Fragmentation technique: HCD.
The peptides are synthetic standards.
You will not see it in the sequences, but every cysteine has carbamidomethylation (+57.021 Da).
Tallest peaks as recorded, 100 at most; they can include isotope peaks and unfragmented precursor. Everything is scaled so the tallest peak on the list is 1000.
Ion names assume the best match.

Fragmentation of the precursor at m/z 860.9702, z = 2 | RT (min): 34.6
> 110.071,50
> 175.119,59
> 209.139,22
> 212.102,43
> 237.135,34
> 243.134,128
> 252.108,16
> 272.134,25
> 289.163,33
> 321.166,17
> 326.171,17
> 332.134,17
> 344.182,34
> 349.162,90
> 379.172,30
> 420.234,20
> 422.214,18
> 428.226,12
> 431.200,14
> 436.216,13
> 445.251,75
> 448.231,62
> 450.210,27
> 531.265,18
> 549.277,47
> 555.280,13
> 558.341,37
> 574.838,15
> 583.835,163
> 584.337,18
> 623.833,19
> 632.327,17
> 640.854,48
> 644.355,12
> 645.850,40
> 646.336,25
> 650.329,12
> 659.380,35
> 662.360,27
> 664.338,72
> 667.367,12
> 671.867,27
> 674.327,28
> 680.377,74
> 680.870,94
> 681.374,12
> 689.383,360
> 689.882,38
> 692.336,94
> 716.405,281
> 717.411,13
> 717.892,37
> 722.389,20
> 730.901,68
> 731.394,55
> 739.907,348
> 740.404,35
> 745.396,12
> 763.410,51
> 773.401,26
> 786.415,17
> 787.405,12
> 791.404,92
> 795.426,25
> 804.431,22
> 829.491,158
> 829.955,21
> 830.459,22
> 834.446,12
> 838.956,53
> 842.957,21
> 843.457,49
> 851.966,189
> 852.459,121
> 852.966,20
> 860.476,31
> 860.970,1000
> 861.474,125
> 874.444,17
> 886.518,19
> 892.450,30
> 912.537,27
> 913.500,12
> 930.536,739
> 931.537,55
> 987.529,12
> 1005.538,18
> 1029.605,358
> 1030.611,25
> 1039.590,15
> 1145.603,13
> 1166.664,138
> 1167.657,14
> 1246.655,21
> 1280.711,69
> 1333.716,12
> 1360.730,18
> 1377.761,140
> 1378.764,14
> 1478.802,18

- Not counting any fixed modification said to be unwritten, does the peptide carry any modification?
  No, there is none to report.

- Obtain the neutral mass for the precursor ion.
  1719.926 Da, calculated as (m/z − 1.00728) × 2.

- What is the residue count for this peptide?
  A total of 16 residues.

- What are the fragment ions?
  860.970 precursor 2+; 930.536 y9; 689.383 y13 2+; 1029.605 y10; 739.907 y14 2+; 716.405 y7; 851.966 precursor-H2O 2+; 583.835 y11 2+; 829.491 y8; 1377.761 y13; 1166.664 y11; 243.134 b2; 861.474 precursor 2+ isotope; 692.336 b6; 680.870 y13-NH3 2+; 791.404 b7; 349.162 internal PNH; 445.251 y4; 680.377 y13-H2O 2+; 664.338 a6; 1280.711 y12; 730.901 y14-H2O 2+; 448.231 internal PNHV; 175.119 y1; 931.537 y9 isotope; 763.410 a7; 110.071 imm(H); 640.854 y12 2+; 549.277 internal PNHVT; 212.102 internal PN; 689.882 y13 2+ isotope; 558.341 y5; 659.380 y6; 740.404 y14 2+ isotope; 344.182 b3; 237.135 internal HV; 289.163 y2; 892.450 b8; 674.327 b6-H2O; 662.360 internal PNHVTL; 450.210 internal TPNH; 773.401 b7-H2O; 272.134 y2-NH3; 795.426 y15-H2O 2+; 1030.611 y10 isotope; 209.139 internal HV-CO; 804.431 y15 2+; 1005.538 b9; 1360.730 y13-NH3; 584.337 y11 2+ isotope; 1478.802 y14; 874.444 b8-H2O; 326.171 b3-H2O; 252.108 internal NH; 1378.764 y13 isotope; 1145.603 b11-H2O; 717.411 y7 isotope; 555.280 b5; 428.226 y4-NH3; 987.529 b9-H2O; 681.374 y13-NH3 2+ isotope; 1333.716 b13

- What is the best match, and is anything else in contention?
  LETPNHVTLGTIGVNR
Assignment confidence: near certain, 99%
Alternative assignments: none

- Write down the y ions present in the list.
  y1, y2, y4, y5, y6, y7, y8, y9, y10, y11, y12, y13, y14 and y15.

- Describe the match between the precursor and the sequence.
  Referenced to the computed m/z of 860.9707, the error is -0.5 ppm.

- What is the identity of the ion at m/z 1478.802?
  m/z 1478.802 = y14; the last 14 residues (TPNHVTLGTIGVNR), charge 1+.